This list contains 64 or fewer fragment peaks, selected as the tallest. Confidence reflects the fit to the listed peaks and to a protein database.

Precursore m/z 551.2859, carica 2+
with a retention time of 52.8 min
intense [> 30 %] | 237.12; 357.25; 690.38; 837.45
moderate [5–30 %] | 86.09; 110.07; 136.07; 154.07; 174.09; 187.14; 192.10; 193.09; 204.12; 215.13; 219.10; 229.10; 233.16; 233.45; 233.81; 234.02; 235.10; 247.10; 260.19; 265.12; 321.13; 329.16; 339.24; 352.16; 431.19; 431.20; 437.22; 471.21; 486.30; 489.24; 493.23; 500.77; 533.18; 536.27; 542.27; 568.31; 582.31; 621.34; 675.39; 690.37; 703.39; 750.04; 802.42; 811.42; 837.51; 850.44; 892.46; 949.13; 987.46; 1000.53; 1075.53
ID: TYFGFEPLK
Assignment confidence: very strong
Other candidates: none in contention
Modifications: none
Precursor mass error: +2.7 ppm
Intensity explained: 26%
Bond coverage: 6 of 8
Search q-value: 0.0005
Protein: Large ribosomal subunit protein uL23 (rplW, P66119)
Position in protein: 44-52
Organism: Helicobacter pylori
Measured neutral mass: 1100.557 Da
Stretches of unproven order: G4-F5, L8-K9
Assignments: y2 260.19, y3 357.25, y4 486.30, y6 690.38, y7 837.45, y8 1000.53, b2 265.12, y3-H2O 339.24, parent-H2O++ 542.27, Y immonium 136.07

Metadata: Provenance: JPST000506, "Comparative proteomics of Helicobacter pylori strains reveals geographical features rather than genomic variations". Sample conditions: organism: Helicobacter pylori. Digest: trypsin.